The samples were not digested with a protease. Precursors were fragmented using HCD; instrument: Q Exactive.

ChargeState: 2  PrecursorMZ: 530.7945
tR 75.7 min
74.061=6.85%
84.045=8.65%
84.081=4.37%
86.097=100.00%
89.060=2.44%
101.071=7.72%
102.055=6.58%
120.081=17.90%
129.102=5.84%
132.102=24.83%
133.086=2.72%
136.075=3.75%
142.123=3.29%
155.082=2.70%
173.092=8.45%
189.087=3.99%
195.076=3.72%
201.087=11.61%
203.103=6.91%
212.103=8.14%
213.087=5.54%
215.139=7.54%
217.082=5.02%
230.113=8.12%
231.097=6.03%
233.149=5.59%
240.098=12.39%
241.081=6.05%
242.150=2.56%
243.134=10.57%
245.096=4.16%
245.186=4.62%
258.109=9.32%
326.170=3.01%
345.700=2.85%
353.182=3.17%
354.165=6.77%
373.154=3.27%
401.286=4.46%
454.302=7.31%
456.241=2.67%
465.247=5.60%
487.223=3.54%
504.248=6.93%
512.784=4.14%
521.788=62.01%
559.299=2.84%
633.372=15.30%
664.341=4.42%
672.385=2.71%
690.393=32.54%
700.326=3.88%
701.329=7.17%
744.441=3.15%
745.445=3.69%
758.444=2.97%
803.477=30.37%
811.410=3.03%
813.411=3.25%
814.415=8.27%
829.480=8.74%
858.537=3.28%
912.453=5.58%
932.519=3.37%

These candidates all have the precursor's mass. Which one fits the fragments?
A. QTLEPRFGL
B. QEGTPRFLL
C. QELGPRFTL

C (QELGPRFTL). The b and y ion matches total 4 for A, 6 for B and 9 for C.

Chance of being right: 99%
Peak assignments:
- y1, 132.10
- y2, 233.15
- y5, 633.37
- y6, 690.39
- y6^2, 345.70
- y7, 803.48
- y8, 932.52
- b2, 258.11
- b8^2, 465.25
- y2-H2O, 215.14
- y6-H2O, 672.39
- b2-H2O, 240.10
- b2-NH3, 241.08
- b3-H2O, 353.18
- b3-NH3, 354.17
- b6-NH3, 664.34
- b7-NH3, 811.41
- b8-NH3, 912.45
- b8-H2O^2, 456.24
- a1, 101.07
- a2, 230.11
- precursor-H2O^2, 521.79
- int GP, 155.08
- int EL, 243.13
- imm(T), 74.06
- imm(E-H2O), 84.05
- imm(L/I), 86.10
- imm(E), 102.06
- imm(F), 120.08